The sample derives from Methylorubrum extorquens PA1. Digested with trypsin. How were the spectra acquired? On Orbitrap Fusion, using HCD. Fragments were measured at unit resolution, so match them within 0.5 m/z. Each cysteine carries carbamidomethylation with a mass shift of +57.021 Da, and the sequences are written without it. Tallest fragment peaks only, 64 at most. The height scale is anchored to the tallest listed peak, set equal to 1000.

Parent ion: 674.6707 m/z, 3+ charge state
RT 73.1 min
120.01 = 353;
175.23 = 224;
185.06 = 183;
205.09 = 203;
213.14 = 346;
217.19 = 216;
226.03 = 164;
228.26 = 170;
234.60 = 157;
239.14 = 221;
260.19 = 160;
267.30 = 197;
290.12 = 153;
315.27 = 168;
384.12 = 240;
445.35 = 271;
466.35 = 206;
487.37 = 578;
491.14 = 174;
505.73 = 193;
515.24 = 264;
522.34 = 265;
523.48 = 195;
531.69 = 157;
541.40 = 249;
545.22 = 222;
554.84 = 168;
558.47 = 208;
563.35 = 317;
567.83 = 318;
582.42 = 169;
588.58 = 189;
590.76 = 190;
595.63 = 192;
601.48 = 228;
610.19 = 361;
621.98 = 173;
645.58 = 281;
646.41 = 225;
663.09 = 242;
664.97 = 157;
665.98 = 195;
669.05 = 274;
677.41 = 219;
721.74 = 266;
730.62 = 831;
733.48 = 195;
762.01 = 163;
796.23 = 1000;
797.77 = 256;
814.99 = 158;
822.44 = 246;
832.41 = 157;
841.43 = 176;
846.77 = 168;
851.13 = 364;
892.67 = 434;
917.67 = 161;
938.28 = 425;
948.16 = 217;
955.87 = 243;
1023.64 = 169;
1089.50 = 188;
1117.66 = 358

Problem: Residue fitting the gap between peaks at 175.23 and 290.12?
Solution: The interval measures 114.89 and matches aspartate (D), residue mass 115.03.

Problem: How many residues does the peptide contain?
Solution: Peptide length = 19 residues.

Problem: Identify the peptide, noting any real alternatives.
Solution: FGVQMIGATAEAIDKAEDR, probability 99%

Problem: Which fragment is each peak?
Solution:
mz,ion
175.23,y1
290.12,y2
1117.66,y10
610.19,y11^2+
730.62,y14^2+
487.37,y14^3+
796.23,y15^2+
938.28,y18^2+
205.09,b2
563.35,b5
851.13,y16-18^2+
545.22,b5-18
645.58,y12^2+ or b13^2+
733.48,y6 or b7
669.05,parent-18^3+
120.01,immonium F